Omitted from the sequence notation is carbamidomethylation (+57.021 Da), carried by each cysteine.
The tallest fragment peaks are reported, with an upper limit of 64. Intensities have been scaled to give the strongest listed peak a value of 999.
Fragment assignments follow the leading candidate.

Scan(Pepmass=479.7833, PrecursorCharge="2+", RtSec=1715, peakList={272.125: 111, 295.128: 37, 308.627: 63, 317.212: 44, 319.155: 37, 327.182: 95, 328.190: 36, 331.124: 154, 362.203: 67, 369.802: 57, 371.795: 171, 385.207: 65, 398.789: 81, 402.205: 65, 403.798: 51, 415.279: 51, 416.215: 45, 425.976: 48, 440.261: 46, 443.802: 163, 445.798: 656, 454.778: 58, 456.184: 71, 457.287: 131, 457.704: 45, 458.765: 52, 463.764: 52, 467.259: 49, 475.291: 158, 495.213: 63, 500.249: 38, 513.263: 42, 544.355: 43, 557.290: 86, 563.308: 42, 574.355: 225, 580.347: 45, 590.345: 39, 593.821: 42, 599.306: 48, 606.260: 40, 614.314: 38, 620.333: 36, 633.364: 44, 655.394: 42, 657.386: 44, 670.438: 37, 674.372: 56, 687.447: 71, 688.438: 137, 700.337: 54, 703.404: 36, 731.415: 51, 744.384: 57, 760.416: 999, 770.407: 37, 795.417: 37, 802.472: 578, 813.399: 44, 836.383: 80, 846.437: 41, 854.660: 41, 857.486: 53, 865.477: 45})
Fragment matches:
- y3, 362.203
- y4, 475.291
- y5, 574.355
- y6, 687.447
- y7, 802.472
- b3, 272.125
- b4, 385.207
- b8-NH3, 795.417
- internal VDL, 328.190
Best hit: GVDLVISQK
How sure: high
PTMs: none
Chemical formula: C42H75N11O14
Mass error: +2.7 ppm
Intensity explained: 22%
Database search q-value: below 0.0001
Protein: TonB-dependent receptor, plug (Fjoh_1490, A5FJU2)
Protein positions: 746-754
Taxon: Flavobacterium johnsoniae
Measured neutral mass: 957.552 Da

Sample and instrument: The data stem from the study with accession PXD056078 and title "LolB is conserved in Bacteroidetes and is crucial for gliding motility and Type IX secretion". The sample derives from Flavobacterium johnsoniae. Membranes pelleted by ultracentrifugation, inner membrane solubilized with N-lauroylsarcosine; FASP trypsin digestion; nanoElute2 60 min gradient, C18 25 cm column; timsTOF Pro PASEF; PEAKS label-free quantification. Proteins were cut into peptides with trypsin. The spectra were recorded on timsTOF Pro.